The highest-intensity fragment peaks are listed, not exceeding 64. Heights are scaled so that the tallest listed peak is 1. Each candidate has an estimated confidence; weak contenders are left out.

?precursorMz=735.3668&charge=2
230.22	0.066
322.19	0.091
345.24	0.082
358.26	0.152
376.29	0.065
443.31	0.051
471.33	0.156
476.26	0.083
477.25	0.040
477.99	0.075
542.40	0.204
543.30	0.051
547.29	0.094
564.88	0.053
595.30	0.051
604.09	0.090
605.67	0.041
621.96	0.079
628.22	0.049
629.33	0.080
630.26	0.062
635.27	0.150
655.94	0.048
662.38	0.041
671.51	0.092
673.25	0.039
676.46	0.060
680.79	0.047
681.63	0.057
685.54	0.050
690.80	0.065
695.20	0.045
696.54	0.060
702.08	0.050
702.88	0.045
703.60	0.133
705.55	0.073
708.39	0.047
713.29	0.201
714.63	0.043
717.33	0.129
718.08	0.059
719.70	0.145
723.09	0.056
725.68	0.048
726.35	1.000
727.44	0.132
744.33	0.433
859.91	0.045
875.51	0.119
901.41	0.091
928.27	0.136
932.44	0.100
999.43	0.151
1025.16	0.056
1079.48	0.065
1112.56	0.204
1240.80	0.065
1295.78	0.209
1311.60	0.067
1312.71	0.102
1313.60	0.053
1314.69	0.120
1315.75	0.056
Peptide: [+229.1629]-QLASDMGFTDR (near certain, 99%)
Chemical formula: C59[13C]4H101N16[15N]O21S | Calculated monoisotopic mass: 1468.7183 Da | Precursor error: +0.5 ppm | Intensity explained: 33% | Bond coverage: 9 of 10 | Source protein: Dynein heavy chain 6 (PAPYR_2507, A0ABQ8UQE6) | Location: 1185-1195 | Protein's organism: Paratrimastix pyriformis | Neutral mass: 1468.719 Da
Annotated peaks:
- b5, 744.33
- b10, 1295.78
- b3, 542.40
- y10, 1112.56
- b2, 471.33
- b1, 358.26
- y9, 999.43
- y8, 928.27
- b6, 875.51
- b7, 932.44
- b4, 629.33
- b8, 1079.48
- y5, 595.30
- b3+i, 543.30
- a2, 443.31
- y6-18, 708.39

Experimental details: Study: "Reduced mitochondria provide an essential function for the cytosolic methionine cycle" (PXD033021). The analysed material came from Paratrimastix pyriformis. The sample: material: cells; tmt channels: differential centrifugation subcellular fractions (LOPIT). The peptides come from proteins digested with trypsin. Acquired on Orbitrap Fusion with CID. Fragment masses are of low resolution, good to about 0.5 m/z.